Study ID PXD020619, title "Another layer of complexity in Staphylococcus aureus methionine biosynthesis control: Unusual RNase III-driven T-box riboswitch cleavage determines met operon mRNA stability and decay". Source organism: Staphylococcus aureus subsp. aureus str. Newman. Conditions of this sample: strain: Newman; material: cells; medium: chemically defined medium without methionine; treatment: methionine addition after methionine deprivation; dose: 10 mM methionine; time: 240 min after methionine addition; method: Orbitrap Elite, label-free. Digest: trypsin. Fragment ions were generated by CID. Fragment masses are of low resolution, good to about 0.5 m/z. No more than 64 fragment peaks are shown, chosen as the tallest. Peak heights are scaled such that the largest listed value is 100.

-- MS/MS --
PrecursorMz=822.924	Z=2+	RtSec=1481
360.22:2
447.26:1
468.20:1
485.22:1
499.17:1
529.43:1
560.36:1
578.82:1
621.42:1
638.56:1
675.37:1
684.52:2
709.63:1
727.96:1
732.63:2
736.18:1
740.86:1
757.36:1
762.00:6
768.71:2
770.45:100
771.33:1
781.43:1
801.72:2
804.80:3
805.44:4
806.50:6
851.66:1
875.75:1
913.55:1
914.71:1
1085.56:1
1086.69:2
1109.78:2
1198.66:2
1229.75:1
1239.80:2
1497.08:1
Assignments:
684.52: y_13^2+
732.63: y_7
1239.80: y_12
Proposed peptide: [Carbamidomethyl]-GYKAEGLHGDITQAK
Confidence: less likely
Neutral mass: 1643.833 Da